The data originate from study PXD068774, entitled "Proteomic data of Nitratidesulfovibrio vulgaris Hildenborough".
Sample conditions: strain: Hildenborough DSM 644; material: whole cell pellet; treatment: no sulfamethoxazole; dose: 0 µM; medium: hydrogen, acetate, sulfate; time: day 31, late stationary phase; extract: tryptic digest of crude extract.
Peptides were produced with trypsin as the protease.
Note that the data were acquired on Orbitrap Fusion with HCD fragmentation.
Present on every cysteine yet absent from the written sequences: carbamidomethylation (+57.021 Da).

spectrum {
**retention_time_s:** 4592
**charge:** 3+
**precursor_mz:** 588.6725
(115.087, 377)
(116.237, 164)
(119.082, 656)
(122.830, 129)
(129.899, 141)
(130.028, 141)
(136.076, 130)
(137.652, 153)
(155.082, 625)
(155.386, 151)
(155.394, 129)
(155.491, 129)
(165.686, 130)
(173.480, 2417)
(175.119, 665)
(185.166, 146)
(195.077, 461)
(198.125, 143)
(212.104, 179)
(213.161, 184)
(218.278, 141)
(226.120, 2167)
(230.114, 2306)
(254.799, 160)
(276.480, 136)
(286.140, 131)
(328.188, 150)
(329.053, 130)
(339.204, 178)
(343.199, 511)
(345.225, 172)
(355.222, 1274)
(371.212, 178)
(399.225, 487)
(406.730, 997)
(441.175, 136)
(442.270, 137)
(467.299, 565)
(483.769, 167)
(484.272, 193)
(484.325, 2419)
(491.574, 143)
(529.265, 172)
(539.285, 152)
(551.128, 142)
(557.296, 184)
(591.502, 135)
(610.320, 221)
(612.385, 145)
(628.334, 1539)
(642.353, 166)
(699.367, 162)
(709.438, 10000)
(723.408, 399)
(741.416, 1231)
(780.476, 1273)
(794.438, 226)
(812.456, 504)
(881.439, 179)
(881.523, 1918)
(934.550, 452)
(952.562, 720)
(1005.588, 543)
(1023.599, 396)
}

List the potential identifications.
TQIVDALAATAPQPVIR, probability 0.99

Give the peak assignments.
y1 175.12, int(IV-CO) 185.17, int(PQ-CO) 198.13, b2-H2O 212.10, int(IV) 213.16, int(PQ) 226.12, b2 230.11, int(VDA) 286.14, int(IVD) 328.19, b3 343.20, y6++ 355.22, int(IVDA) 399.23, b4 442.27, y4-NH3 467.30, y4 484.33, b5-H2O 539.29, b5 557.30, b6-H2O 610.32, y5 612.39, b6 628.33, y6 709.44, b7-H2O 723.41, b7 741.42, y7 780.48, b8-H2O 794.44, b8 812.46, y8 881.52, y9-H2O 934.55, y9 952.56, y10-H2O 1005.59, y10 1023.60

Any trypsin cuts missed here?
None.